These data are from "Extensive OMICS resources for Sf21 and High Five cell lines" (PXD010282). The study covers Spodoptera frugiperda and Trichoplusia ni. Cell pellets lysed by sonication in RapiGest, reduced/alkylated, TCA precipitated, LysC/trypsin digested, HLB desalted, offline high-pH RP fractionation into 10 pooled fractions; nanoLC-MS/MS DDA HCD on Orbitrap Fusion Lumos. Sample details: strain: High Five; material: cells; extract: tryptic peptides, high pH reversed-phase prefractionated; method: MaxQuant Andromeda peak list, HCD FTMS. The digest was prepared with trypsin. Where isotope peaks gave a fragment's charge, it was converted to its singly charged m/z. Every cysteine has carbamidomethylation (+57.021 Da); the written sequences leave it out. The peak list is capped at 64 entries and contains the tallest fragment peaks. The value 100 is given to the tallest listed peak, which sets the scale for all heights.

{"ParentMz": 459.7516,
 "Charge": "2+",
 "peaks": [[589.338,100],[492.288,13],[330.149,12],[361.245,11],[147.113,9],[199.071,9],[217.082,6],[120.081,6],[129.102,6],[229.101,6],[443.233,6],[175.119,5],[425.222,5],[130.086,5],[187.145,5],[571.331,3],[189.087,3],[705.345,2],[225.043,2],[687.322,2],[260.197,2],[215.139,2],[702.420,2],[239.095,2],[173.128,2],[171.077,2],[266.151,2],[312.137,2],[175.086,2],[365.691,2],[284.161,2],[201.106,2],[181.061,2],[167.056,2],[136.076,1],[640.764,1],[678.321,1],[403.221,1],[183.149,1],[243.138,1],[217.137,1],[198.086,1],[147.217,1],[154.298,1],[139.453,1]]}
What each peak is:
- y1 +K, 147.113
- y2 +L, 260.197
- y3 +T, 361.245
- y4 +M, 492.288
- y5 +P, 589.338
- y6 +I, 702.420
- b2 +ES, 217.082
- y1-H2O, 129.102
- y1-NH3, 130.086
- y5-H2O, 571.331
- b2-H2O, 199.071
- a2, 189.087
- internal TL-CO, 187.145
- internal PM-CO, 201.106
- internal TL, 215.139
- internal PM, 229.101
- internal PMT-H2O, 312.137
- internal PMT, 330.149
- internal IPMT, 443.233
Hits:
- ESIPMTLK 99%
Modifications: none
Precursor mass error: -0.6 ppm
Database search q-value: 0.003
Measured neutral mass: 917.489 Da
Stretches of unproven order: E1-S2